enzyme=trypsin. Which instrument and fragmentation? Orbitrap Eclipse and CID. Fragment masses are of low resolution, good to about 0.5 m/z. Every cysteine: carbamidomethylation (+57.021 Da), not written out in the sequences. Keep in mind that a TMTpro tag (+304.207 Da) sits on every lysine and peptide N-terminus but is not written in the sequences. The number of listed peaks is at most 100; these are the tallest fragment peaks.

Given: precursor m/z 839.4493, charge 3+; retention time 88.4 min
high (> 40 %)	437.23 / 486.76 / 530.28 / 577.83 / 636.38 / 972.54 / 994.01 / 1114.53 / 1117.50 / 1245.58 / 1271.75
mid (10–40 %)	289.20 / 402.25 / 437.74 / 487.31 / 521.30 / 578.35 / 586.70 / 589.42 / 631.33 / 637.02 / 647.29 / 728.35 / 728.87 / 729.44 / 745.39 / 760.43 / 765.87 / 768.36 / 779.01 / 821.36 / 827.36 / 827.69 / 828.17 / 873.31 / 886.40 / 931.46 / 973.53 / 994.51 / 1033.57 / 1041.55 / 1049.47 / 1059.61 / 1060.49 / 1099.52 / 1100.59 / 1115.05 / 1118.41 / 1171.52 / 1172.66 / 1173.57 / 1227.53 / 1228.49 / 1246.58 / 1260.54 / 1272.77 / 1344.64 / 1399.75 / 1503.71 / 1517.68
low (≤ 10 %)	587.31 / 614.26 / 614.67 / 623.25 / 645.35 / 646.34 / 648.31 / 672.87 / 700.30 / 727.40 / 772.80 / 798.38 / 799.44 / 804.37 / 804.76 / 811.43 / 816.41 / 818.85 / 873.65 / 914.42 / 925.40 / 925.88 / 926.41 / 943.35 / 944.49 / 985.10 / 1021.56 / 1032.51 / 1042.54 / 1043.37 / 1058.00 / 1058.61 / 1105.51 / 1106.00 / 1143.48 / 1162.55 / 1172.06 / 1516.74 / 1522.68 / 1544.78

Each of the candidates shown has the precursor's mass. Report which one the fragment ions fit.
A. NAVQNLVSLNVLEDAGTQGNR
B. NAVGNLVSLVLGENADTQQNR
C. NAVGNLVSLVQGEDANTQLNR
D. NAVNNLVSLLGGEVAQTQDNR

Option: C; peptide: NAVGNLVSLVQGEDANTQLNR.

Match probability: 99%
Fragment matches: 636.38: b10++ | 1117.50: y10 | 972.54: b7 | 1114.53: b19++ | 1271.75: b10 | 530.28: y4 | 486.76: b7++ | 437.23: b6++ | 1245.58: y11 | 994.01: b17++ | 728.87: b12++ | 1172.66: b9 | 631.33: y5 | 745.39: y6 | 1118.41: y10 13C | 931.46: y8 | 1060.49: y9 | 402.25: y3 | 1272.77: b10 13C | 1041.55: b8-H2O | 1344.64: y12 | 1227.53: y11-H2O | 760.43: b5 | 589.42: b3 | 1246.58: y11 13C | 289.20: y2 | 1059.61: b8 | 1099.52: y10-H2O | 973.53: b7 13C | 886.40: b15++ | 1173.57: b9 13C | 1171.52: b20++ | 1399.75: b11 | 728.35: y6-NH3 | 816.41: y7 | 646.34: b4 | 1162.55: b20-H2O++ | 799.44: y7-NH3 | 914.42: y8-NH3 | 623.25: y11++ | 1544.78: y14 | 873.65: b6 | 727.40: y6-H2O | 798.38: y7-H2O | 985.10: b17-H2O++ | 772.80: y14++ | 1058.00: b18++ | 944.49: a7 | 700.30: b11++ | 672.87: y12++ | 943.35: b16++